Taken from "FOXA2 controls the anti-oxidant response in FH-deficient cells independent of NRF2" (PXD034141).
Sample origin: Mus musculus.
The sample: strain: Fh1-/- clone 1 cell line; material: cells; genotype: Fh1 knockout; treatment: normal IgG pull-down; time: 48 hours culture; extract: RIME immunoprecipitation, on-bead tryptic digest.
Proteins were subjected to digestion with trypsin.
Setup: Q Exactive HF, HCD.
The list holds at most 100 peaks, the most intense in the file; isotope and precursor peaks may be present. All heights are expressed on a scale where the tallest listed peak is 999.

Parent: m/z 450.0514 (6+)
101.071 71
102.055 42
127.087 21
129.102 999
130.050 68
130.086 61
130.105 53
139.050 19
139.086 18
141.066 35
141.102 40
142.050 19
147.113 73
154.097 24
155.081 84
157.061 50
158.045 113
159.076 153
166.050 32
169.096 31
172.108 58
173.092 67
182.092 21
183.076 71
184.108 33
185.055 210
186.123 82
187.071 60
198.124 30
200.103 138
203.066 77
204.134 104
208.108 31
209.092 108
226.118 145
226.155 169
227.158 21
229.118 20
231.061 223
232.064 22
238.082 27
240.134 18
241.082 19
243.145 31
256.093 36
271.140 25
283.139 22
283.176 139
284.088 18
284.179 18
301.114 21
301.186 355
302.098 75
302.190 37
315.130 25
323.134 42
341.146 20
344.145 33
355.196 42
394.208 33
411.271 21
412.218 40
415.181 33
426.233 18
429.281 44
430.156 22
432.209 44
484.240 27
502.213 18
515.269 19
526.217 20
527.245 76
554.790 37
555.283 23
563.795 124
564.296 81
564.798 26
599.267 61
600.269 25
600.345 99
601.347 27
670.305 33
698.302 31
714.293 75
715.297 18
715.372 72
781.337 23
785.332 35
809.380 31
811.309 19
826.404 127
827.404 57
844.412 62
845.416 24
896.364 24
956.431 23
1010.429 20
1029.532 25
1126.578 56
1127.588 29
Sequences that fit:
* LN(+0.98)DAQAPKEEDNN(+0.98)KPGKEDGNKPGK (35%)
* LN(+0.98)DAQAPKEEDN(+0.98)NKPGKEDGNKPGK (30%)
* LN(+0.98)DAQ(+0.98)APKEEDNNKPGKEDGNKPGK (20%)
* LN(+0.98)DAQAPKEEDNNKPGKEDGNKPGK with an M+1 precursor (5%)
Protein: Immunoglobulin G-binding protein A (spa, P38507)
Assigned peaks for the first candidate:
- 101.071: imm Q
- 102.055: imm E
- 129.102: y1-H2O+
- 130.086: y1-NH3+
- 130.105: y1-H2O+ M+1
- 147.113: y1+
- 186.123: y2-H2O+
- 204.134: y2+
- 229.118: b2+
- 271.140: AQA internal
- 283.176: y3-H2O+
- 284.179: y3-H2O+ M+1
- 301.186: y3+
- 302.098: N(+0.98)DA internal
- 302.190: y3+ M+1
- 315.130: DAQ internal
- 344.145: b3+
- 355.196: PKE internal
- 411.271: y4-H2O+
- 412.218: PGKE internal
- 415.181: b4+
- 426.233: APKE internal
- 429.281: y4+
- 430.156: N(+0.98)DAQ internal
- 484.240: PKEE internal
- 502.213: KEED internal
- 515.269: y10++
- 526.217: b5-NH3+
- 527.245: PGKED internal
- 554.790: y11-H2O++
- 555.283: y11-NH3++
- 563.795: y11++
- 564.296: y11++ M+1
- 564.798: y11++ M+2
- 599.267: PKEED internal
- 600.269: PKEED internal M+1
- 600.345: y6+
- 601.347: y6+ M+1
- 715.372: y7+
- 826.404: y8-H2O+
- 827.404: y8-H2O+ M+1
- 844.412: y8+
- 845.416: y8+ M+1
- 1029.532: y10+
- 1126.578: y11+
- 1127.588: y11+ M+1